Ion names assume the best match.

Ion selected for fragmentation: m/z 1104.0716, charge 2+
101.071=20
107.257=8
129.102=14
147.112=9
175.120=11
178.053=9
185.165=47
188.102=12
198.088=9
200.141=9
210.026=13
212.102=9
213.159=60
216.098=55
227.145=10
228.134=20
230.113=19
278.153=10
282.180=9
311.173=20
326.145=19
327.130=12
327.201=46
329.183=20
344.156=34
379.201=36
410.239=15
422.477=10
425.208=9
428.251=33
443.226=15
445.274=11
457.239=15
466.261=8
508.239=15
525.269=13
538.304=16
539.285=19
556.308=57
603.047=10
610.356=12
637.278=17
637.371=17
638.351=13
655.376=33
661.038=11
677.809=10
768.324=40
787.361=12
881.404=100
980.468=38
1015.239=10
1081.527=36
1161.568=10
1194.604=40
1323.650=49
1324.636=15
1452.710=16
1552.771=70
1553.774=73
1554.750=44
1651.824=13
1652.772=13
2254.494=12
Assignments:
y1 +K: 147.11
y2 +M: 278.15
y3 +T: 379.20
y4 +E: 508.24
y5 +E: 637.28
y6 +M: 768.32
y7 +L: 881.40
y8 +V: 980.47
y9 +T: 1081.53
y10 +L: 1194.60
y11 +E: 1323.65
y13 +TQ: 1552.77
y14 +V: 1651.82
b2 +VL: 213.16
b3 +N: 327.20
b4 +T: 428.25
b5 +Q: 556.31
b6 +V: 655.38
y1-H2O: 129.10
b4-H2O: 410.24
b5-H2O: 538.30
b5-NH3: 539.29
b6-H2O: 637.37
b6-NH3: 638.35
a2: 185.17
int. NT-CO: 188.10
int. NT-H2O: 198.09
int. LN-CO: 200.14
int. TQ-H2O: 212.10
int. NT: 216.10
int. LN: 228.13
int. TQ: 230.11
int. LNT-H2O: 311.17
int. NTQ-H2O: 326.15
int. LNT: 329.18
int. NTQ: 344.16
int. NTQV: 443.23
int. LNTQ: 457.24
Q immonium: 101.07
y13 isotope: 1553.77
Best hit: VLNTQVTQELTVLMEETMK
Probability: 99%
Mods: none | Elemental formula: C94H163N23O33S2 | Precursor error: +2.8 ppm | Bond coverage: 16 of 18 | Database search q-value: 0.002 | Precursor neutral mass: 2206.129 Da | Cleavage: one end was not made by the enzyme

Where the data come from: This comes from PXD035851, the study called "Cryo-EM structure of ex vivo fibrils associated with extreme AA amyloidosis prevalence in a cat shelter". The sample originates from Felis catus. Kidney amyloid fibrils extracted by collagenase digestion, Tris-EDTA homogenisation and water extraction; urea/DTT solubilised, alkylated, trypsin digested, C18 cleanup; nanoLC C18 70 min gradient, Q Exactive positive mode, top-10 HCD DDA. Sample conditions: strain: domestic short hair; material: kidney; health: AA amyloidosis with renal failure; setting: animal shelter. Protein cleavage by trypsin. Note that the data were acquired on Q Exactive with HCD fragmentation.